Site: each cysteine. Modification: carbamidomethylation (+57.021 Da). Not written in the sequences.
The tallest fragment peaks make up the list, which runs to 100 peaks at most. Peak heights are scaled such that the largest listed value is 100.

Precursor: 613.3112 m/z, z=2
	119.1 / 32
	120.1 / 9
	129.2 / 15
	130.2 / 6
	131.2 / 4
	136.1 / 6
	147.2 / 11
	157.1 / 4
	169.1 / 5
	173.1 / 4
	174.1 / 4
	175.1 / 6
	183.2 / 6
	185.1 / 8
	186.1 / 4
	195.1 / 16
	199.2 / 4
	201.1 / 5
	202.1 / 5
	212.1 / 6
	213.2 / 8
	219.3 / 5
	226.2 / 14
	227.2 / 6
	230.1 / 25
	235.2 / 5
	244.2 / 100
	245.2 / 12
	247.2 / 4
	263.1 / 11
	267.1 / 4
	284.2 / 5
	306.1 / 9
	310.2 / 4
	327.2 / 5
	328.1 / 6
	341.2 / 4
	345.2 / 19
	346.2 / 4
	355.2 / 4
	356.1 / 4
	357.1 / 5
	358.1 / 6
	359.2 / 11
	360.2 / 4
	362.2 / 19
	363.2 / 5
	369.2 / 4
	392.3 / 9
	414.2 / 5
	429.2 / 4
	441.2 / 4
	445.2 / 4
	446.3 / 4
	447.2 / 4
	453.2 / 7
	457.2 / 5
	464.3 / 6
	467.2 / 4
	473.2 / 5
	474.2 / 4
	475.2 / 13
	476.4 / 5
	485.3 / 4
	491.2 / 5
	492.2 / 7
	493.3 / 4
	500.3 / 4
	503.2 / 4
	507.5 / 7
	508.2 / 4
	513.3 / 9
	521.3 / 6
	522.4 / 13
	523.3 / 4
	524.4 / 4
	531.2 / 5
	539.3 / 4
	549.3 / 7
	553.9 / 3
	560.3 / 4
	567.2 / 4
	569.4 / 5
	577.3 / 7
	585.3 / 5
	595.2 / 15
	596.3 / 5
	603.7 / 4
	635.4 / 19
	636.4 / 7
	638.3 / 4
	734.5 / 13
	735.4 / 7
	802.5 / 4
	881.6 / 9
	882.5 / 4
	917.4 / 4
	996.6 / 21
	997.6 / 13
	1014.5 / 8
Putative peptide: TQDFVLYDPK
Chance of being right: 99%
Could also be: none found
Matched intensity: 48%; Cleavages seen: 8 of 9; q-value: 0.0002; Protein: Endonuclease/exonuclease/phosphatase domain-containing protein (Tb09.160.2280, Q38FG5); Neutral mass: 1224.608 Da
Ions assigned: 120.1 = imm F; 129.2 = y1-H2O; 136.1 = imm Y; 147.2 = y1; 202.1 = a2; 212.1 = b2-H2O; 213.2 = b2-NH3; 226.2 = y2-H2O; 230.1 = b2; 244.2 = y2; 327.2 = b3-H2O; 328.1 = b3-NH3; 341.2 = y3-H2O; 345.2 = b3; 359.2 = y3; 464.3 = a4; 475.2 = b4-NH3; 476.4 = b4-NH3 M+1; 492.2 = b4; 522.4 = y4; 523.3 = y4 M+1; 635.4 = y5; 636.4 = y5 M+1; 734.5 = y6; 735.4 = y6 M+1; 881.6 = y7; 882.5 = y7 M+1; 996.6 = y8; 997.6 = y8 M+1

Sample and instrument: The sample was taken from Trypanosoma brucei. Conditions of this sample: strain: procyclic form 29-13; material: mitochondrial extract; extract: streptavidin pulldown of biotinylated proteins; genotype: RESC6-TurboID, RESC14 RNAi. The proteins underwent trypsin digestion. Instrument: Orbitrap Fusion Lumos (fragmentation by HCD). Expect fragment mass errors of up to 0.5 m/z.